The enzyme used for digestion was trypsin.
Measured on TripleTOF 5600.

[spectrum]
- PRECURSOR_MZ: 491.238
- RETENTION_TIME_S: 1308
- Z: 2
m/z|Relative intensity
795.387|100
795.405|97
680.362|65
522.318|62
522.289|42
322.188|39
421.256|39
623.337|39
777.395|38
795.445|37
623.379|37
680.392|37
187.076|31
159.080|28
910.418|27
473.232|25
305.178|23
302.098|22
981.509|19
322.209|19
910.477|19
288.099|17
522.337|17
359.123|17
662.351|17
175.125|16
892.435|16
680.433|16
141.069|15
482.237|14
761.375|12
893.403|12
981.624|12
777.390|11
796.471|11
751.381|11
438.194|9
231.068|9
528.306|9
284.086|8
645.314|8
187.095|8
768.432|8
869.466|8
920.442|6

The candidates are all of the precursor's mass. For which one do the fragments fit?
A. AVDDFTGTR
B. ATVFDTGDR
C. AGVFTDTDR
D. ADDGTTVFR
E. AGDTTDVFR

Pick D, ADDGTTVFR.

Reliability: 0.99
Peak annotations:
a2+ 159.08
y1+ 175.13
b2+ 187.08
b3-H2O+ 284.09
b3+ 302.10
y2+ 322.19
b4+ 359.12
y3+ 421.26
precursor-H2O++ 482.24
y4+ 522.32
y5+ 623.34
y6-H2O+ 662.35
y6+ 680.36
y7-H2O+ 777.39
y7+ 795.41
y8-H2O+ 892.44
y8-NH3+ 893.40
y8+ 910.42